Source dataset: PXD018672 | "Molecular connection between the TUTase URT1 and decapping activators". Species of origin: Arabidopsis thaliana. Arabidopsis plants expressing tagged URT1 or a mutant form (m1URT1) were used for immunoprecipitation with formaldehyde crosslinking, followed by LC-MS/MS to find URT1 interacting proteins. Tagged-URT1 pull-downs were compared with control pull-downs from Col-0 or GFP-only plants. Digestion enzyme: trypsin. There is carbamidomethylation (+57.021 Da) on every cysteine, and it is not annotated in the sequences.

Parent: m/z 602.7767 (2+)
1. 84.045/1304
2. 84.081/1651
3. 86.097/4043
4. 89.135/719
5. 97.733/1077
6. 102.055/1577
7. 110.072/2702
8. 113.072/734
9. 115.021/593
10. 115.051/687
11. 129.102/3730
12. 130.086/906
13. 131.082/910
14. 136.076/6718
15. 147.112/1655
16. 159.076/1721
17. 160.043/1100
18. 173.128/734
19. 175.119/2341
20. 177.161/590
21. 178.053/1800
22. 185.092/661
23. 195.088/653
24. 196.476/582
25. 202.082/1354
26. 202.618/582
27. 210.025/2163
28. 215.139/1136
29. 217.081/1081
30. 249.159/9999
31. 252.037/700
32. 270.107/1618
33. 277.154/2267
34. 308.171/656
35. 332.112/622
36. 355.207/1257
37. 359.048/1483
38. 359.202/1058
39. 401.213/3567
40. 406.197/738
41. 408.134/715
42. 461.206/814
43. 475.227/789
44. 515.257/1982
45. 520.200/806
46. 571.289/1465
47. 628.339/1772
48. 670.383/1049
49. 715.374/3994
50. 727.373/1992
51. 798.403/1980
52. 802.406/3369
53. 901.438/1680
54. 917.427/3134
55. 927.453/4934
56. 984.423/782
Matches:
1. ASEDSSLNPER | 0.99
Elemental formula: C47H77N15O22 | Theoretical neutral mass: 1203.5368 Da | Explained intensity: 31% | Cleavages seen: 8 of 10 | Measured neutral mass: 1203.539 Da | Order taken from the database: A1-S2, P9-E10
What each peak is:
* 175.119 = y1
* 401.213 = y3
* 515.257 = y4
* 628.339 = y5
* 715.374 = y6
* 802.406 = y7
* 917.427 = y8
* 159.076 = b2
* 270.107 = b3-18
* 131.082 = a2
* 84.045 = Imm-E-18
* 86.097 = Imm-L/I
* 102.055 = Imm-E